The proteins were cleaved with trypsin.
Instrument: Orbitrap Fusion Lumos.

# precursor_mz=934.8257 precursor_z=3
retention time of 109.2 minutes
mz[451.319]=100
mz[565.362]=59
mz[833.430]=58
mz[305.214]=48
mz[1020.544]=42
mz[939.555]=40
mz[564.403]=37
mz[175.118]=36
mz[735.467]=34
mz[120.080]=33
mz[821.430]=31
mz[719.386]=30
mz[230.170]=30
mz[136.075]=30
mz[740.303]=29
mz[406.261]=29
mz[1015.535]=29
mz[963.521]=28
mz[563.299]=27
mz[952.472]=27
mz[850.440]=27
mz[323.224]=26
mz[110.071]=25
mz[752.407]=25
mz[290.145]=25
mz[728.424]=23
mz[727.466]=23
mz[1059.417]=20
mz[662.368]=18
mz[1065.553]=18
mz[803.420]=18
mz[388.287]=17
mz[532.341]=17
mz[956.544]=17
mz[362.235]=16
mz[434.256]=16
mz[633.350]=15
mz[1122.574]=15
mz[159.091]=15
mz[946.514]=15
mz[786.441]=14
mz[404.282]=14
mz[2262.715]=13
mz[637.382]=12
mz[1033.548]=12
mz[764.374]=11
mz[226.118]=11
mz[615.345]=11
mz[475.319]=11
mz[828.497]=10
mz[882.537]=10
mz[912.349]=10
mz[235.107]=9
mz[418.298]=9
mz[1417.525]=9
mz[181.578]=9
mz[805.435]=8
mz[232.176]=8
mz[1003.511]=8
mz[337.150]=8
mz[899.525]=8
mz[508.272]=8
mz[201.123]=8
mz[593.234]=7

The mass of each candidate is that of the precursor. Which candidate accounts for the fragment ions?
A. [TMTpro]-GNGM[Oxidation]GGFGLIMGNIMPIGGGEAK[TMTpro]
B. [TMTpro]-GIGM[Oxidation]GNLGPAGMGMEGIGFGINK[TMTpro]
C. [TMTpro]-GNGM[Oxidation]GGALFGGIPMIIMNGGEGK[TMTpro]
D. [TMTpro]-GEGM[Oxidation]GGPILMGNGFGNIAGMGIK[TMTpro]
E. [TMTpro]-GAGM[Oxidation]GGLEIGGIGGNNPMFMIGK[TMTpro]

Best fit: B

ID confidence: 99%
Annotated peaks: {"y1": 451.319, "y2": 565.362, "y4": 735.467, "y5": 882.537, "y6": 939.555, "b1": 362.235, "b2": 475.319, "b3": 532.341, "b6": 850.440, "b7": 963.521, "b8": 1020.544, "b6-CH4SO": 786.441, "b7-CH4SO": 899.525, "b8-CH4SO": 956.544, "b8-NH3": 1003.511, "internal-GPA": 226.118, "F immonium": 120.080, "tag ion": 305.214}